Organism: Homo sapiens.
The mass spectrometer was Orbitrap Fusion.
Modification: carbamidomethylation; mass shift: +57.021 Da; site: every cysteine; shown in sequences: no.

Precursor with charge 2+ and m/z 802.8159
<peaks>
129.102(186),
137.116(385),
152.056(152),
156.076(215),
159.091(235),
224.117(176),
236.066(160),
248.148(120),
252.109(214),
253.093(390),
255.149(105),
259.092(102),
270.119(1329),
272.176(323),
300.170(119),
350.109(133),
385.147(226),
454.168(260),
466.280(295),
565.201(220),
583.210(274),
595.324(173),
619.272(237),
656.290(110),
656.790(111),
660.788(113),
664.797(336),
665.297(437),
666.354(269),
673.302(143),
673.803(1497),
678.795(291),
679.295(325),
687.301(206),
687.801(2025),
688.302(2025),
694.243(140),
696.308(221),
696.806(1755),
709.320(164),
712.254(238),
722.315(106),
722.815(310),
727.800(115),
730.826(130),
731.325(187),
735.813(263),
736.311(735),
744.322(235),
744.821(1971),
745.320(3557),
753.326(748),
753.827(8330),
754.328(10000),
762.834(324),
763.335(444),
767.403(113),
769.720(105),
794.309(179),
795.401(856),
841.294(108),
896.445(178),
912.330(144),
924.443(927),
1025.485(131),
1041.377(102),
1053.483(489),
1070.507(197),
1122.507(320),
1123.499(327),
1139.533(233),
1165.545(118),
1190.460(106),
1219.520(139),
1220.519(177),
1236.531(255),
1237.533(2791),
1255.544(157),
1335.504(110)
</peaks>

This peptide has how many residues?
Peptide length = 12 residues.

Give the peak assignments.
159.091 [Imm-W], 252.109 [y2-H2O], 253.093 [y2-NH3], 259.092 [int(EE)], 270.119 [y2], 272.176 [a2], 300.170 [b2], 385.147 [y3], 454.168 [y4-H3PO4], 466.280 [b3], 583.210 [y5-H3PO4], 595.324 [b4], 619.272 [b10-H3PO4++], 660.788 [y11-H3PO4++], 666.354 [b5], 687.801 [b11-H3PO4++], 688.302 [b11-H3PO4++ iso1], 712.254 [y6-H3PO4], 753.827 [p-H3PO4++], 754.328 [p-H3PO4++ iso1], 767.403 [a6], 794.309 [p-NH3++], 795.401 [b6], 841.294 [y7-H3PO4], 896.445 [a7], 912.330 [y8-H3PO4], 924.443 [b7], 1025.485 [a8], 1041.377 [y9-H3PO4], 1053.483 [b8], 1122.507 [b9-H3PO4], 1123.499 [b9-H3PO4 iso1], 1237.533 [b10-H3PO4], 1335.504 [b10]

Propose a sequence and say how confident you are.
WLR(+10)EAEEES(ph)DHN
Reliability: 99%

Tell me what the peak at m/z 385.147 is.
You are looking at y3 at m/z 385.147, which corresponds to the last 3 residues (DHN), charge 1+.